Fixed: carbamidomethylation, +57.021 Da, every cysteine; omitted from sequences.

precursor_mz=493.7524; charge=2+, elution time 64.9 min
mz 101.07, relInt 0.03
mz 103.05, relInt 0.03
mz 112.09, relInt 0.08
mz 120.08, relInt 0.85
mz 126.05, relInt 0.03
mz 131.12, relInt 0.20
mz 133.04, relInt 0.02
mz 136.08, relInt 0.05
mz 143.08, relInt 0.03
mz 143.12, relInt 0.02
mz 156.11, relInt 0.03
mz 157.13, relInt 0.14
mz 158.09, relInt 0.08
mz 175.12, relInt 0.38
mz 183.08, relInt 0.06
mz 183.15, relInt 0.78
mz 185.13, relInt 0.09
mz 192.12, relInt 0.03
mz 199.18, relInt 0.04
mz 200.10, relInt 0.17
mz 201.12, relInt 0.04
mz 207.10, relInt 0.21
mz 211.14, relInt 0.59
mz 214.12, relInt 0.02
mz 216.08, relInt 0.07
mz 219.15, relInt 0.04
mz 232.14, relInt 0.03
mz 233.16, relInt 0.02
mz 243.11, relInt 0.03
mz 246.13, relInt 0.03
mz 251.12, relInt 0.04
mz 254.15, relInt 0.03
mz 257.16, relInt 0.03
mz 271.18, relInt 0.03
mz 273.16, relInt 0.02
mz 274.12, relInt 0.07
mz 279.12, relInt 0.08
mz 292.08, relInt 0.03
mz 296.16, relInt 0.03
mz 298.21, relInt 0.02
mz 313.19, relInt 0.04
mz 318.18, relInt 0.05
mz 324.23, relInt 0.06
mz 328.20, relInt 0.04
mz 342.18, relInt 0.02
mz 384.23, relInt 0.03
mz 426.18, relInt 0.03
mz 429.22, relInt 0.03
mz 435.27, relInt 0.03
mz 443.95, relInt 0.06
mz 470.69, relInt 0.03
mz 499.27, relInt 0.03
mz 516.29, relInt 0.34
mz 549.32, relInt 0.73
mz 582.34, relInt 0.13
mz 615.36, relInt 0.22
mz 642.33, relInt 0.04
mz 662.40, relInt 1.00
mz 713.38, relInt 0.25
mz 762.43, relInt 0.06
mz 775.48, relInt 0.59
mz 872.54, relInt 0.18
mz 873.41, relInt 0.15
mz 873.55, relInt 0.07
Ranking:
1) LCMFFLR (firm, 98%)
Modified residues: only the fixed ones
Error: +2.5 ppm
Matched intensity: 24%
Cleavages seen: 5 of 6
Precursor neutral mass: 985.490 Da
Residues the ladder does not order: F5-L6
Interpreted peaks: 112.09 [Imm-R-NH3], 120.08 [Imm-F], 133.04 [Imm-C(cam)], 158.09 [y1-NH3], 175.12 [y1], 246.13 [a2], 271.18 [y2-NH3], 274.12 [b2], 426.18 [internal MFF], 435.27 [y3], 582.34 [y4], 713.38 [y5], 873.41 [y6]
Another precursor seems to contribute: AQLALSMFVNQVR [z=3] - 200.10 [b2], 313.19 [b3], 384.23 [b4], 516.29 [y4], 615.36 [y5], 762.43 [y6]

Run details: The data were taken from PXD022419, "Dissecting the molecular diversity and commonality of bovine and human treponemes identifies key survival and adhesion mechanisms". Digest: trypsin. Mass spectrometer: Q Exactive.